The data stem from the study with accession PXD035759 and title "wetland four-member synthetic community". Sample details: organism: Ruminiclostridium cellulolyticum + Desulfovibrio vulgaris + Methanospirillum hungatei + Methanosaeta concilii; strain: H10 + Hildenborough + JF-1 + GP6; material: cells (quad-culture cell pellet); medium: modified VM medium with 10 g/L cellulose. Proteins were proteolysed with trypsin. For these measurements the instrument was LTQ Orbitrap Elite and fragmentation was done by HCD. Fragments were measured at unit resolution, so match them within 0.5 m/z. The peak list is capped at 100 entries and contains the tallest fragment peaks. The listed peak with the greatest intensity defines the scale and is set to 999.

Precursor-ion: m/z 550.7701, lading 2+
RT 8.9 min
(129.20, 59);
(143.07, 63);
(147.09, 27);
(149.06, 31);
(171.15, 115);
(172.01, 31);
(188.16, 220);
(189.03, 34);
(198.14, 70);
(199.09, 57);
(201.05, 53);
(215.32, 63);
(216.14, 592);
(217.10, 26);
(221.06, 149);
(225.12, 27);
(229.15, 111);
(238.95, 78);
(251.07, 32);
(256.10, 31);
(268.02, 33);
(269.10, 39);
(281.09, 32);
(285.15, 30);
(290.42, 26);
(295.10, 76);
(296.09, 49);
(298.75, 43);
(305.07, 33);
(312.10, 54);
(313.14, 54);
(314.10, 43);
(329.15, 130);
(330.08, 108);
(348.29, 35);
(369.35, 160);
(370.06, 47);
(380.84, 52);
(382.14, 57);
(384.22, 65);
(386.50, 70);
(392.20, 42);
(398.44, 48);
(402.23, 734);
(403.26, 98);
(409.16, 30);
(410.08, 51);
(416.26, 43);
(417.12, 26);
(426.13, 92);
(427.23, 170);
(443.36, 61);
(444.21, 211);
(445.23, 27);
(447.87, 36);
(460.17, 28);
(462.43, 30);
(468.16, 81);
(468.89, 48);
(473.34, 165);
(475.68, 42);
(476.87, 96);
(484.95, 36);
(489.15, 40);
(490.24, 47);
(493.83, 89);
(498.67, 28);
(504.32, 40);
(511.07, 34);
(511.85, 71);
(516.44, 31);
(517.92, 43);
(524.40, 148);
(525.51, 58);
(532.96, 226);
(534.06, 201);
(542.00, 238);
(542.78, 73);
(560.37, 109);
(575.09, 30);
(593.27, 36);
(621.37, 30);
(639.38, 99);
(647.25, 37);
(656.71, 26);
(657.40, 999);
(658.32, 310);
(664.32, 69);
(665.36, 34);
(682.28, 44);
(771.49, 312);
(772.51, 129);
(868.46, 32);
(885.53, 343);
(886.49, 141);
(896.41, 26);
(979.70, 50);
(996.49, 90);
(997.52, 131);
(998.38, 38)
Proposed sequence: NTNNPSAPGTK
Estimated confidence: very high
Formula: C44H73N15O18; Theoretical neutral mass: 1099.5258 Da; Precursor error: -0.1 ppm; Matched intensity: 57%; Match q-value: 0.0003; Protein: Aspartokinase (Ccel_0528, B8I6L8); Position in protein: 276-286; Measured neutral mass: 1099.526 Da
Assignments:
m/z 147.09: y1
m/z 402.23: y4
m/z 473.34: y5
m/z 560.37: y6
m/z 657.40: y7
m/z 329.15: y7++
m/z 771.49: y8
m/z 885.53: y9
m/z 493.83: y10++
m/z 216.14: b2
m/z 444.21: b4
m/z 384.22: y4-H2O
m/z 639.38: y7-H2O
m/z 868.46: y9-NH3
m/z 198.14: b2-H2O
m/z 312.10: b3-H2O
m/z 313.14: b3-NH3
m/z 426.13: b4-H2O
m/z 427.23: b4-NH3
m/z 682.28: b7-NH3
m/z 188.16: a2
m/z 416.26: a4
m/z 542.00: p-H2O++
m/z 403.26: y4 isotope
m/z 445.23: b4 isotope
m/z 658.32: y7 isotope
m/z 772.51: y8 isotope
m/z 886.49: y9 isotope